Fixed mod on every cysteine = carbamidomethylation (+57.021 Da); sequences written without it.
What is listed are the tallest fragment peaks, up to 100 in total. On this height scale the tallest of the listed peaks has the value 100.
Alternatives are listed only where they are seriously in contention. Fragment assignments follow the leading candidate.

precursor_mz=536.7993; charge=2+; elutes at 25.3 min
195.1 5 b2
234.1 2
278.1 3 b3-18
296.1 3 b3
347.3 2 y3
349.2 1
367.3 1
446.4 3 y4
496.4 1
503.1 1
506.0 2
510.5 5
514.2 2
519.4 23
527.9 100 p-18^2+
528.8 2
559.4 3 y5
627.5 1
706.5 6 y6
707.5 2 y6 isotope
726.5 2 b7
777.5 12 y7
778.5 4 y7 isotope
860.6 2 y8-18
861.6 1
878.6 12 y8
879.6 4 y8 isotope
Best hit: GHTAFLVATR - very strong
Modified residues: none | Formula: C48H77N15O13 | Theoretical neutral mass: 1071.5825 Da | Matched intensity: 79% | Cleavages seen: 6 of 9 | Protein's organism: Mycobacterium tuberculosis | Measured neutral mass: 1071.584 Da | Order taken from the database: G1-H2, A8-R10

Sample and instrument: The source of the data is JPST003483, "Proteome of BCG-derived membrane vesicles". The biological source of the sample is Mycobacterium tuberculosis variant bovis BCG. Conditions of this sample: strain: BCG; material: membrane vesicles; extract: SDS-PAGE in-gel tryptic digest. Proteolysis: trypsin. Spectra from LTQ Orbitrap Velos Pro. MS2 resolution: low (0.5 m/z tolerance).